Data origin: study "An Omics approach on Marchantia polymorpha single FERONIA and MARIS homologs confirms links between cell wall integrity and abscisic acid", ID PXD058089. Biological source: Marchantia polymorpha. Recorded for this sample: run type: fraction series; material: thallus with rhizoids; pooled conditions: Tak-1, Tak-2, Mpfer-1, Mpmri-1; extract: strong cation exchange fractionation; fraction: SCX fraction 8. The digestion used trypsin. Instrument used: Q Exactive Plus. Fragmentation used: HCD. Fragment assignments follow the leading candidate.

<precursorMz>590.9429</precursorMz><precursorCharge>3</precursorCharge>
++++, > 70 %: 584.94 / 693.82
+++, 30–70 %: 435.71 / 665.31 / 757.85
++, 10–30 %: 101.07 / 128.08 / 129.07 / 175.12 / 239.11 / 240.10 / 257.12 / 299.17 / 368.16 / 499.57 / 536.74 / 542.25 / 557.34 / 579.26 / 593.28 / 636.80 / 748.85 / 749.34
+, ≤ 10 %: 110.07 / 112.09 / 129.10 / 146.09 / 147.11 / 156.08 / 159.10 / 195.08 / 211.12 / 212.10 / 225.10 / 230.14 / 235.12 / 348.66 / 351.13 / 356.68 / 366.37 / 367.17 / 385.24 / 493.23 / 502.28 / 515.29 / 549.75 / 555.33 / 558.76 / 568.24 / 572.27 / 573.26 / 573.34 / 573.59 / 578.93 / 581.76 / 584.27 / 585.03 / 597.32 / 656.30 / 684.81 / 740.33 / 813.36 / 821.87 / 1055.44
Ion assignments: 175.12 y1 +R, 597.32 y4 +RHE, 299.17 y4(2+), 356.68 y5(2+) +D, 435.71 y7(2+) +AS, 493.23 y8(2+) +D, 536.74 y9(2+) +S, 593.28 y10(2+) +L, 636.80 y11(2+) +S, 665.31 y12(2+) +G, 693.82 y13(2+) +G, 757.85 y14(2+) +Q, 257.12 b2 +QQ, 656.30 y12-18(2+), 684.81 y13-18(2+), 748.85 y14-18(2+), 749.34 y14-17(2+), 813.36 y15-17(2+), 239.11 b2-18, 240.10 b2-17, 367.17 b3-18, 368.16 b3-17, 101.07 a1, 584.94 p-18(3+), 110.07 Imm-H, 112.09 Imm-R-17
Matches: {"QQQGGSLSDASDRHER": "high, 99%"}
Explained intensity: 68%
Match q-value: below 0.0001
Order taken from the database: A10-S11, R13-E15